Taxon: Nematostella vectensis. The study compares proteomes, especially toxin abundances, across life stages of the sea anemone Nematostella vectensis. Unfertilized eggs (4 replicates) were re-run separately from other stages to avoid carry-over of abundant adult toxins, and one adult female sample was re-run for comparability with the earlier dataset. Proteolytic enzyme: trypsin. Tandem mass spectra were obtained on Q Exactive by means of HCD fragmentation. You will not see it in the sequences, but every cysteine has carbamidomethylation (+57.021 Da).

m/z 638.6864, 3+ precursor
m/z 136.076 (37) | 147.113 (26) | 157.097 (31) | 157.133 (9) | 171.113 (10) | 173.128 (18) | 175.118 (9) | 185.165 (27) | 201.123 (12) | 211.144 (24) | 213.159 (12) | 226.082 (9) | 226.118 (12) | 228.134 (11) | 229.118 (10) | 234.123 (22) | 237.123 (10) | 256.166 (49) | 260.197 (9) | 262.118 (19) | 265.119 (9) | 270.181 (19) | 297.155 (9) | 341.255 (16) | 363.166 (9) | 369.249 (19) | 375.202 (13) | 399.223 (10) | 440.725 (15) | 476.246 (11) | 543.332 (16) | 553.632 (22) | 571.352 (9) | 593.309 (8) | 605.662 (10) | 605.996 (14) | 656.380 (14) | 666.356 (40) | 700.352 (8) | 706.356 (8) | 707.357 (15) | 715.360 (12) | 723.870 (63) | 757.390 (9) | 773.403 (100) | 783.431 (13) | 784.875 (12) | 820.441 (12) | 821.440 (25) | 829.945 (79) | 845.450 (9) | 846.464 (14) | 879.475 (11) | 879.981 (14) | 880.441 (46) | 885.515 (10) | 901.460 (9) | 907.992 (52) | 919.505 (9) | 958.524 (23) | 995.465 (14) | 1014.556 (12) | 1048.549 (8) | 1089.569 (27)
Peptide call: VGVLVDNKMQMRPWLK
Match probability: 99%
Calculated monoisotopic mass: 1913.0379 Da; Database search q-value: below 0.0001; Protein match: Vitellogenin (NEMVEDRAFT_v1g205229, A7S177); Position in protein: 979-994; Organism: Nematostella vectensis; Residues the ladder does not order: N7-K8, Q10-R12, P13-W14
Matched peaks: 147.113 -> y1, 157.097 -> b2, 185.165 -> int. VL-CO, 213.159 -> int. VL, 256.166 -> b3, 260.197 -> y2, 270.181 -> int. GVL, 341.255 -> a4, 369.249 -> b4, 543.332 -> y4, 553.632 -> y13^3+, 605.662 -> y15^3+, 605.996 -> y15^3+ M+1, 666.356 -> y10^2+, 715.360 -> y11-NH3^2+, 723.870 -> y11^2+, 773.403 -> y12^2+, 821.440 -> y13-NH3^2+, 829.945 -> y13^2+, 879.475 -> y14^2+, 879.981 -> y14^2+ M+1, 907.992 -> y15^2+, 958.524 -> y7, 1089.569 -> y8